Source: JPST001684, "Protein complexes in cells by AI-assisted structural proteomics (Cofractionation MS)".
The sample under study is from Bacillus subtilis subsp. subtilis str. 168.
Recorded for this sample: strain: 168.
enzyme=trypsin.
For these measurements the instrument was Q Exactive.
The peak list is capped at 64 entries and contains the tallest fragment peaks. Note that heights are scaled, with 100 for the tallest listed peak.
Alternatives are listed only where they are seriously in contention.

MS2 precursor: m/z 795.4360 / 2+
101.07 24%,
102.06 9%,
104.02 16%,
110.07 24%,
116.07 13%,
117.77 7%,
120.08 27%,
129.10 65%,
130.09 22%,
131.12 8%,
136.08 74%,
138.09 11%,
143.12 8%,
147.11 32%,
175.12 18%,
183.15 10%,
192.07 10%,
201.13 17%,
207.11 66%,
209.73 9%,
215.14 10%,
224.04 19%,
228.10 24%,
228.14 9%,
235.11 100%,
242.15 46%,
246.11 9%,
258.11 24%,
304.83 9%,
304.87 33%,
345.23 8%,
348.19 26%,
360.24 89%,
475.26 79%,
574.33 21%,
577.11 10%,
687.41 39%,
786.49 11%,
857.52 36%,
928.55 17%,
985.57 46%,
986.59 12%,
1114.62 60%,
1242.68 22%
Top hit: SFLQEGAAVIVN[Deamidated]GRK, 99%
Monoisotopic mass: 1588.8573 Da; Precursor error: +0.1 ppm; Explained intensity: 70%; Backbone bonds with an ion: 12 of 14; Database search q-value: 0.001; Taxon: Bacillus subtilis; Order not shown by the fragments: S1-F2, G13-R14
Fragment annotation: 101.07 immonium Q, 102.06 immonium E, 120.08 immonium F, 129.10 y1-H2O, 130.09 y1-NH3, 147.11 y1, 207.11 a2, 235.11 b2, 242.15 internal-LQ, 258.11 internal-QE, 348.19 b3, 360.24 y3, 475.26 y4, 574.33 y5, 687.41 y6, 786.49 y7, 857.52 y8, 928.55 y9, 985.57 y10, 1114.62 y11, 1242.68 y12